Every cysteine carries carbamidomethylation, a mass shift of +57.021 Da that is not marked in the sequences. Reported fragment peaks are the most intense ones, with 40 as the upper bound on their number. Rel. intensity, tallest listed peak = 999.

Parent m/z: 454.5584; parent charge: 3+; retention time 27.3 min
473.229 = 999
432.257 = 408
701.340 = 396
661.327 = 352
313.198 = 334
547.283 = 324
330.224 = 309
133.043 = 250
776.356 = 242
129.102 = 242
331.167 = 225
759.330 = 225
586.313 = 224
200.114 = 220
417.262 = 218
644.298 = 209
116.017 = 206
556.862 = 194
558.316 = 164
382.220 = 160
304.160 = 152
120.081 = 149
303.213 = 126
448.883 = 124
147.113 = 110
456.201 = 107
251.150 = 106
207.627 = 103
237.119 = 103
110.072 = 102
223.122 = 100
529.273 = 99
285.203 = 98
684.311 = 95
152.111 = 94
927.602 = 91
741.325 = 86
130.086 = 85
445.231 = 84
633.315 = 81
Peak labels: 147.113: y1 | 303.213: y2 | 152.111: y2++ | 432.257: y3 | 547.283: y4 | 661.327: y5 | 331.167: y5++ | 776.356: y6 | 200.114: b1 | 313.198: b2 | 473.229: b3 | 237.119: b3++ | 586.313: b4 | 701.340: b5 | 129.102: y1-H2O | 130.086: y1-NH3 | 207.627: y3-H2O++ | 529.273: y4-H2O | 644.298: y5-NH3 | 759.330: y6-NH3 | 456.201: b3-NH3 | 684.311: b5-NH3 | 285.203: a2 | 558.316: a4 | 448.883: parent-NH3+++ | 133.043: immonium C(cam)
Match: [Carbamyl]-RICLDNDERK
ID confidence: 99%
Error: +1.2 ppm | Cleavages seen: 9 of 9 | Protein: Centromere protein C (CENPC, Q03188) | Location: 798-807 | Species: Homo sapiens | Measured neutral mass: 1360.653 Da

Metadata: Sample organism: Homo sapiens. Experimental condition: strain: U2OS; treatment: hydroxyurea; time: 24 h; extract: His10-SUMO-2 conjugate purification (denaturing). Proteins were subjected to digestion with trypsin. Acquired with HCD fragmentation.